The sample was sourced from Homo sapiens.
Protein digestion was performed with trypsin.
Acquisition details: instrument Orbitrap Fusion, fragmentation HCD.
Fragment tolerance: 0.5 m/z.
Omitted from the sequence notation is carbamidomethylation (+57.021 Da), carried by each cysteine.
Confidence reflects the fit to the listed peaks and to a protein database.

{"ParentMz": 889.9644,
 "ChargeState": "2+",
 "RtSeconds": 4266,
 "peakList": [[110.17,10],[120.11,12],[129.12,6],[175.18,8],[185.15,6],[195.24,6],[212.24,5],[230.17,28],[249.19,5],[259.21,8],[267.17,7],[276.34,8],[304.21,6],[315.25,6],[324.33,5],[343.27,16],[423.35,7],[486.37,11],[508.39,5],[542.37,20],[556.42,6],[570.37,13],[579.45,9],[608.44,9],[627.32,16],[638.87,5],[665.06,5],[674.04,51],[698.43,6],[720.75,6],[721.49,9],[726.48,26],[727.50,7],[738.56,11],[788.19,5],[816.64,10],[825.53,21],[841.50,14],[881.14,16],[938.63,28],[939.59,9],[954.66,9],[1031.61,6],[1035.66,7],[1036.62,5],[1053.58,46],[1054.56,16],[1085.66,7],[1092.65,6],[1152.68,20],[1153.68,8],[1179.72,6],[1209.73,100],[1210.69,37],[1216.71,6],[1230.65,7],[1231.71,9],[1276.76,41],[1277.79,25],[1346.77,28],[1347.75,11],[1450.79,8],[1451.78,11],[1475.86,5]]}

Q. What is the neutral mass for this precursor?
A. That works out to 1777.914 Da: (m/z − 1.00728) × 2.

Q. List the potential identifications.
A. FGVEHGVDIVFASFVR
Estimated confidence: 0.99

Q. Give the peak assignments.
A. {"110.17": "imm. H", "175.18": "y1", "276.34": "a3", "304.21": "b3", "508.39": "y4", "542.37": "a5", "570.37": "b5", "579.45": "y5", "627.32": "b6", "665.06": "y12-H2O++", "674.04": "y12++", "698.43": "a7", "726.48": "y6 or b7", "738.56": "y13++", "788.19": "y14++", "816.64": "y15++", "825.53": "y7", "841.50": "b8", "881.14": "precursor-H2O++", "938.63": "y8", "939.59": "y8 13C", "954.66": "b9", "1053.58": "y9 or b10", "1152.68": "y10", "1153.68": "y10 13C", "1209.73": "y11", "1210.69": "y11 13C", "1346.77": "y12", "1347.75": "y12 13C", "1475.86": "y13"}

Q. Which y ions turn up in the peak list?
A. y1, y4, y5, y7, y8, y10, y11, y12, y13, y14 and y15.

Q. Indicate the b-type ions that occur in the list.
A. b3, b5, b6, b8 and b9.

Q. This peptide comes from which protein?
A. Pyruvate kinase PKLR (PKLR, P30613), residues 274 to 289.

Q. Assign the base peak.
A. Identity of m/z 1209.73: y11 - the last 11 residues (GVDIVFASFVR), charge 1+.